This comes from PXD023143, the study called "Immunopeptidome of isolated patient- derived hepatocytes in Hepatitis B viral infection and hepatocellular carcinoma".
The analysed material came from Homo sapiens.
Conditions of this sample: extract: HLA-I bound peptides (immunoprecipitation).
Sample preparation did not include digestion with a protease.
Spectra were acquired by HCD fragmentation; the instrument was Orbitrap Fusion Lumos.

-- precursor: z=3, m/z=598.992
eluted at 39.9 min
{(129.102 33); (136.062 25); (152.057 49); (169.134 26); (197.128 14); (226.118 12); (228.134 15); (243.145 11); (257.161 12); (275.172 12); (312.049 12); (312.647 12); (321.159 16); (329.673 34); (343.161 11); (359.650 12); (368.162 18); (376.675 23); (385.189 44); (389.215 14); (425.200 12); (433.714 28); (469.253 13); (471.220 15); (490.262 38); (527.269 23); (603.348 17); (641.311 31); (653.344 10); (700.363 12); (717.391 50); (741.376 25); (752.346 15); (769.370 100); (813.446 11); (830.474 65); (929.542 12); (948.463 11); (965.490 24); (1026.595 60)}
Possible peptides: {"ANRGQNQPVLNITNKQ": "very high, 99%"}
Mods: none
Formula: C74H127N27O25
Calculated mass: 1793.9496 Da
Protein match: Carbamoyl-phosphate synthase [ammonia], mitochondrial (CPS1, P31327)
Location: 314-329
Species: Homo sapiens
Marked peaks:
- 169.13: int PV-CO
- 197.13: int PV
- 226.12: int QP
- 228.13: int LN
- 243.15: int NK
- 257.16: y_2-H2O
- 275.17: y_2
- 312.65: b_6-NH3^2+
- 321.16: b_6^2+
- 376.68: b_7-NH3^2+
- 385.19: b_7^2+
- 389.22: y_3
- 425.20: b_8-NH3^2+
- 433.71: b_8^2+
- 490.26: y_4
- 527.27: b_5
- 603.35: y_5
- 641.31: b_6
- 700.36: y_6-NH3
- 717.39: y_6
- 741.38: a_7
- 752.35: b_7-NH3
- 769.37: b_7
- 813.45: y_7-NH3
- 830.47: y_7
- 929.54: y_8
- 948.46: b_9-NH3
- 965.49: b_9
- 1026.60: y_9